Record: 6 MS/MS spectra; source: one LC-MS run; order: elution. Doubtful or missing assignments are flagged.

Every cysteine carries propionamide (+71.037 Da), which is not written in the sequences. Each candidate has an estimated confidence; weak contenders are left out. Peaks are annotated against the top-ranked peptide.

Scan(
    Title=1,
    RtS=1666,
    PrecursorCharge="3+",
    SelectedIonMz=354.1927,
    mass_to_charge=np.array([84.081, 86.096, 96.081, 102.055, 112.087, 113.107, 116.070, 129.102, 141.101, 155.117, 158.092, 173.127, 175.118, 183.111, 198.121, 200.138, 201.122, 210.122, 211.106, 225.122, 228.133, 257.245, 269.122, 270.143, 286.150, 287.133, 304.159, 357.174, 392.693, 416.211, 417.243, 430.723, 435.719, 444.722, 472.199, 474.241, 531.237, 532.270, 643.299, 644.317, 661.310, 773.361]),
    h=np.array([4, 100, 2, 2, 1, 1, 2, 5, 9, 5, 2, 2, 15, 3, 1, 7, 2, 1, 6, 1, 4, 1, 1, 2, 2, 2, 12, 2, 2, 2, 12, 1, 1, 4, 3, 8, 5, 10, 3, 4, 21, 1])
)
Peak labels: no ion series assigned
Potential peptides: no reliable match
Observed mass: 1059.556 Da

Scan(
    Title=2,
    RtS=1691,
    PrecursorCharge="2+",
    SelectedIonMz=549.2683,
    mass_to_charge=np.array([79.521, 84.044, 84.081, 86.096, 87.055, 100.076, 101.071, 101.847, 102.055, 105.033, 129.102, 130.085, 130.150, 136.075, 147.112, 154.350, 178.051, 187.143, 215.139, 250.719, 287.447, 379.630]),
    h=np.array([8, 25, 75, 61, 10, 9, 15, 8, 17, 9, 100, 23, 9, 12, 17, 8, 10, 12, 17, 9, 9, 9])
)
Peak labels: no ion series assigned
Potential peptides: unknown
Observed mass: 1096.522 Da

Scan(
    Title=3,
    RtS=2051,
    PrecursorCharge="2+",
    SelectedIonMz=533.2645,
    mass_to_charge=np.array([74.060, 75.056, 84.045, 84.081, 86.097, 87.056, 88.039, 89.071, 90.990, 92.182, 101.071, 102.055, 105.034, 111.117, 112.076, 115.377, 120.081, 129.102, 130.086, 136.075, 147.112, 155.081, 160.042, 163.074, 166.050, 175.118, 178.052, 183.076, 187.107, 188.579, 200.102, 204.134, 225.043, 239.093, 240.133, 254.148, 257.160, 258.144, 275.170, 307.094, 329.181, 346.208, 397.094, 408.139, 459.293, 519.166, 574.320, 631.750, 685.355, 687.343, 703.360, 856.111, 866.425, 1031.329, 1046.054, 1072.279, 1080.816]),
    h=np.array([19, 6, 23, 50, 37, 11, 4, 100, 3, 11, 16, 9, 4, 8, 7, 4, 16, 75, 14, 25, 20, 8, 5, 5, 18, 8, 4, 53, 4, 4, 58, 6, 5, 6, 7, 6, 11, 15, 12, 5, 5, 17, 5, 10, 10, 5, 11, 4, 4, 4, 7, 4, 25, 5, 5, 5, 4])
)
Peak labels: 84.045: immonium E-H2O | 84.081: immonium K-NH3 | 86.097: immonium L/I | 88.039: immonium D | 101.071: immonium Q | 102.055: immonium E | 129.102: y1-H2O | 130.086: y1-NH3 | 136.075: immonium Y | 147.112: y1 | 183.076: b2-NH3 | 200.102: b2 | 257.160: y2-H2O | 258.144: y2-NH3 | 275.170: y2 | 329.181: y3-NH3 | 346.208: y3 | 408.139: int. YED | 459.293: y4 | 574.320: y5 | 685.355: y6-H2O | 703.360: y6 | 866.425: y7
Potential peptides:
#1 AQYEDIAQK, 0.99
Theoretical neutral mass: 1064.5138 Da
Error: +0.6 ppm
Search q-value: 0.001
Observed mass: 1064.514 Da

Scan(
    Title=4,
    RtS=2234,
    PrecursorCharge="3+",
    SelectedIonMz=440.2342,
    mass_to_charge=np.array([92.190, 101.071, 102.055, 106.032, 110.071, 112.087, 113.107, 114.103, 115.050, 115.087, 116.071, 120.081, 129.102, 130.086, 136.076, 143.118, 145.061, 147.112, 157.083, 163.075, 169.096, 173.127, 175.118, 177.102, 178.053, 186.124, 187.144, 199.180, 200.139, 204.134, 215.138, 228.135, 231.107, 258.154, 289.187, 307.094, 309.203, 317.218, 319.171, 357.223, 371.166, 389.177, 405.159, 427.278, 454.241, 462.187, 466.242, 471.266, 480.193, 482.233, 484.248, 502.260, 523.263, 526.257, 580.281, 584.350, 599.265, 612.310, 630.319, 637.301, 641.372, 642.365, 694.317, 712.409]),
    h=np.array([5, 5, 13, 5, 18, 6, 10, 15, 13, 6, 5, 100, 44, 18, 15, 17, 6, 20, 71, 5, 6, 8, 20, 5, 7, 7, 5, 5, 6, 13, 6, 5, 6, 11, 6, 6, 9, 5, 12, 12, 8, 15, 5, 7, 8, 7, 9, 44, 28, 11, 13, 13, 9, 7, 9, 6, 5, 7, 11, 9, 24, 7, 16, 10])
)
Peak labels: no ion series assigned
Potential peptides: unknown
Observed mass: 1317.681 Da

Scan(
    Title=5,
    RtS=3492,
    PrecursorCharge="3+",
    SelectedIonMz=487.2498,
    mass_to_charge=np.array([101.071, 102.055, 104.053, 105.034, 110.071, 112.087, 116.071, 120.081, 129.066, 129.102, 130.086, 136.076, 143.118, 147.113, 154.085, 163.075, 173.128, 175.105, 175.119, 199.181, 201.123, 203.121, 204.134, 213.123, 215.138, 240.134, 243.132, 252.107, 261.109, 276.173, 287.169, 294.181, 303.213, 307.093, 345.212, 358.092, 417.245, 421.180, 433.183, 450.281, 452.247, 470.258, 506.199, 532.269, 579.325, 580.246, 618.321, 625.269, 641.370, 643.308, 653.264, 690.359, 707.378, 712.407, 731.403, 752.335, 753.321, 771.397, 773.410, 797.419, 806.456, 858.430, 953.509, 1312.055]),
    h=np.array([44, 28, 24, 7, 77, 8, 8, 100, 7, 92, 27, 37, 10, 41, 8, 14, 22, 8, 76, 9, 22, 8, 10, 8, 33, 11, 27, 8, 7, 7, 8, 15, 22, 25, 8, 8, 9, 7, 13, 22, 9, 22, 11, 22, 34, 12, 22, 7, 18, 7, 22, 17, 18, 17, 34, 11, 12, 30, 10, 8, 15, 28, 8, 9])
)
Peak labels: no ion series assigned
Potential peptides: not identified
Observed mass: 1458.728 Da

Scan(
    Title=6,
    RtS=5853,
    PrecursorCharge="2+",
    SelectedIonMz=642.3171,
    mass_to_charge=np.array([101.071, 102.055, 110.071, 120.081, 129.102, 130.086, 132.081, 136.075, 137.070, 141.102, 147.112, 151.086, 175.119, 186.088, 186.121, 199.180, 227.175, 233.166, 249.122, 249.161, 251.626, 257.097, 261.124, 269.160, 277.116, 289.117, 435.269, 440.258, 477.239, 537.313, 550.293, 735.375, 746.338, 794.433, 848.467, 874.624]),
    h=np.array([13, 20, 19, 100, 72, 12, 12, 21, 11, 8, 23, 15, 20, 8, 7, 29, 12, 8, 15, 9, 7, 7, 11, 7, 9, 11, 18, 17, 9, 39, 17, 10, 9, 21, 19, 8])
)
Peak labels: no ion series assigned
Potential peptides: no peptide assigned
Observed mass: 1282.620 Da

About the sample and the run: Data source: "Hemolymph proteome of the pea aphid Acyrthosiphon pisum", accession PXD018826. The sample originates from Acyrthosiphon pisum. The study asks whether facultative bacterial symbionts of the pea aphid affect phenoloxidase, a key innate immune enzyme, in hemolymph under normal and stressed conditions. For the proteomics part, cell-free hemolymph pooled from adults of one aphid clone was separated on 2D gels and major spots were identified by LC-MS/MS. Experimental condition: strain: LL01; material: hemolymph; extract: hemolymph supernatant, 2D gel spot, trypsin digest; fraction: 2D gel spot 7. Proteolysis was carried out with trypsin. What were the spectra measured on? Q Exactive.